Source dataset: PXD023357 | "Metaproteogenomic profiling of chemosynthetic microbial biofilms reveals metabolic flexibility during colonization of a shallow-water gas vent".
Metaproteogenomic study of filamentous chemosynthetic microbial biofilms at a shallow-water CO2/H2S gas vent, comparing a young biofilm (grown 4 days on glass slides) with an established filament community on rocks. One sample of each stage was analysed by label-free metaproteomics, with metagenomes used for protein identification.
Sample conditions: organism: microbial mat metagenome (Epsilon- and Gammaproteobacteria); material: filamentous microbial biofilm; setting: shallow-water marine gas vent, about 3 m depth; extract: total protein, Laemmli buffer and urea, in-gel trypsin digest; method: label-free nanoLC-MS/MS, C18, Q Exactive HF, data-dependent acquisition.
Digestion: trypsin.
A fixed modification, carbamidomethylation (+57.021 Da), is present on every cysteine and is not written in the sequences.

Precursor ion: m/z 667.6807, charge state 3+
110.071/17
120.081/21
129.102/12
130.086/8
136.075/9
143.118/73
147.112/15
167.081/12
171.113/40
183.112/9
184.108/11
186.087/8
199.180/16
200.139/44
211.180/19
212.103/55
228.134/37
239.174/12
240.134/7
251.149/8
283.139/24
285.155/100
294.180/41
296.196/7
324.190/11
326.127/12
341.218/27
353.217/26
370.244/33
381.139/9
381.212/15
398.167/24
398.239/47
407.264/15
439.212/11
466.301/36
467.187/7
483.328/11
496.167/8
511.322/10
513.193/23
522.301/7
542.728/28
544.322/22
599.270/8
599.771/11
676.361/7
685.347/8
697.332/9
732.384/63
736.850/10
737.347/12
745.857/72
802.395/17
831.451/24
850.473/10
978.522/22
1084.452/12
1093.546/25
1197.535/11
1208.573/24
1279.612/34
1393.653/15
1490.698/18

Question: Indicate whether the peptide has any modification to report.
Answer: The answer is no.

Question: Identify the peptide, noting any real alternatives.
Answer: GLNLLPNADDFVGMHIFK 99%

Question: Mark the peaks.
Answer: 110.071: imm(H), 120.081: imm(F), 129.102: y1-H2O, 130.086: y1-NH3, 143.118: a2, 147.112: y1, 171.113: b2, 184.108: internal PN-CO, 186.087: internal NA, 200.139: internal LN-CO, 212.103: internal PN, 228.134: internal LN, 251.149: internal HI, 283.139: internal PNA, 285.155: b3, 294.180: y2, 326.127: internal GMH, 341.218: internal LNL, 370.244: a4, 381.212: b4-NH3, 398.167: internal PNAD, 398.239: b4, 407.264: y3, 439.212: internal GMHI, 483.328: a5, 511.322: b5, 513.193: internal PNADD, 544.322: y4, 697.332: y12(2+), 732.384: y6, 736.850: y13-H2O(2+), 737.347: y13-NH3(2+), 745.857: y13(2+), 802.395: y14(2+), 831.451: y7, 978.522: y8, 1093.546: y9, 1208.573: y10, 1279.612: y11, 1393.653: y12, 1490.698: y13

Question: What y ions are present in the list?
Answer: y1, y2, y3, y4, y6, y7, y8, y9, y10, y11, y12, y13 and y14.

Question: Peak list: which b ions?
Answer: b2, b3, b4 and b5.

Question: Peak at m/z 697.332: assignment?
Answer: m/z 697.332 is assigned as y12(2+), that is, the last 12 residues (NADDFVGMHIFK), charge 2+.

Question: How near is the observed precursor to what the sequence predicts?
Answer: Theoretical m/z 667.6803; mass error +0.7 ppm.